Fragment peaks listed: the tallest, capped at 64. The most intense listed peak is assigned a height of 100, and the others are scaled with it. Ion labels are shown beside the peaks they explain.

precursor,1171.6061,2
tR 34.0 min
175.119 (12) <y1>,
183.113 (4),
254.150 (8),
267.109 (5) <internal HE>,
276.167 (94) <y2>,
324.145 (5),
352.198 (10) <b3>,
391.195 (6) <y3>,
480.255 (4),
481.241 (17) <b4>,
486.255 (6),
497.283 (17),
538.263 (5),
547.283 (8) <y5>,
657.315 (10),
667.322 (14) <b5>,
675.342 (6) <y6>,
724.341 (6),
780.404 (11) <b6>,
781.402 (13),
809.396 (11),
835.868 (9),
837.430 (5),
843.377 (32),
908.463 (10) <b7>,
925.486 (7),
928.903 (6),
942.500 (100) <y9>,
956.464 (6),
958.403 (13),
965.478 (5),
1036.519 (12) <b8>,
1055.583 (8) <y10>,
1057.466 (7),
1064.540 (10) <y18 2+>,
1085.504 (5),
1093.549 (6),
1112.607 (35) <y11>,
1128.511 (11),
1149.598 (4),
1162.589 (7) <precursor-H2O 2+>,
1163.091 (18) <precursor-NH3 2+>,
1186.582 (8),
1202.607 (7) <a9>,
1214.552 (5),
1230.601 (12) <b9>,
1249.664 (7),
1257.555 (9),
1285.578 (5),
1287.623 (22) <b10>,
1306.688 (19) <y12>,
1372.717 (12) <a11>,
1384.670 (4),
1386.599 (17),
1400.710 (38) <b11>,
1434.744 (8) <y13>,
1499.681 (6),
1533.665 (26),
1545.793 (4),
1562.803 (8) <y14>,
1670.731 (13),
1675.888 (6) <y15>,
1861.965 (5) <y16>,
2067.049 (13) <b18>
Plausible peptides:
  TLHEWLQQH[Carbamidomethyl]GIPGLQGVDTR, probability 75%

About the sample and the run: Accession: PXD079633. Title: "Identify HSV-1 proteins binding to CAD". The sample was prepared from Homo sapiens. The protease used was trypsin. Fragment spectra were generated by HCD and measured on Q Exactive.